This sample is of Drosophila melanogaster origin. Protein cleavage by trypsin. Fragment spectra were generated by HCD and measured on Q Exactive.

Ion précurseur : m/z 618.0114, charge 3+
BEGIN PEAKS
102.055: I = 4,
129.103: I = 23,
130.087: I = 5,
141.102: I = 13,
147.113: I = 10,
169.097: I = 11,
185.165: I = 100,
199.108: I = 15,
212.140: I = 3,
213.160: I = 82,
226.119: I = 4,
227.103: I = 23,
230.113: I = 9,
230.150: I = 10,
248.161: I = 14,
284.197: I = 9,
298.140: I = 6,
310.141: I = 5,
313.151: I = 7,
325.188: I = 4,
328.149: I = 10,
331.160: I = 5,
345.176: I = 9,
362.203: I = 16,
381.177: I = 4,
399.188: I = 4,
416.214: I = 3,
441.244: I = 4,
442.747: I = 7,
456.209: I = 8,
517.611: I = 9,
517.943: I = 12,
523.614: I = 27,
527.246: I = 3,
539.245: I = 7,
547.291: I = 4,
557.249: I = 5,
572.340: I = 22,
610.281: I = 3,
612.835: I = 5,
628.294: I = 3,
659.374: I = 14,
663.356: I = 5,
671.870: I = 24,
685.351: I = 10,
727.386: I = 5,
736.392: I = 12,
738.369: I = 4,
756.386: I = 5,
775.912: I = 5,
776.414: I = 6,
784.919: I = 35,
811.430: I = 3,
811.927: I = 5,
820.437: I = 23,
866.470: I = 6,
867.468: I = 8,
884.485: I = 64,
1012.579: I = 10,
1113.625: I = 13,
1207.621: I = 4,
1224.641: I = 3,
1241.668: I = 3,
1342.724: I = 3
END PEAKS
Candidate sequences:
  IVAPETQTKPQSPINTK	very strong, 99%
Modified residues: none
Formula: C81H138N22O27
Calculated mass: 1851.0102 Da
Matched intensity: 90%
Bond coverage: 12 of 16
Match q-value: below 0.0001
Order not shown by the fragments: I1-V2, T6-Q7, P10-Q11, P13-I14
Fragment assignments:
ion	m/z
a2+	185.165
b2+	213.160
y8+	884.485
y14++	784.919
y14+++	523.614
y12++	671.870
y1-H2O+	129.103
y15++	820.437
internal PE	227.103
y5+	572.340
y3+	362.203
internal PE-CO	199.108
y2+	248.161
y6+	659.374
y10+	1113.625
internal AP-CO	141.102
y13++	736.392
internal AP	169.097
y9+	1012.579
internal PET	328.149
internal PETQTK	685.351
y1+	147.113
y2-H2O+	230.150
internal TQ	230.113
b3+	284.197
y3-NH3+	345.176
internal PETQ	456.209
y8++	442.747
internal PQS	313.151
internal APE	298.140
y14-H2O++ iso1	776.414
y8-H2O+	866.470
y14-H2O++	775.912
y11-NH3++	612.835
internal TQT	331.160
y15-NH3++	811.927
y1-NH3+	130.087
y12-NH3++	663.356
internal PET-H2O	310.141
y13-H2O++	727.386
internal APET	399.188
internal PIN	325.188
internal KPQS	441.244
immonium E	102.055
y15+++	547.291
internal PQ	226.119
y12+	1342.724
y15-H2O++	811.430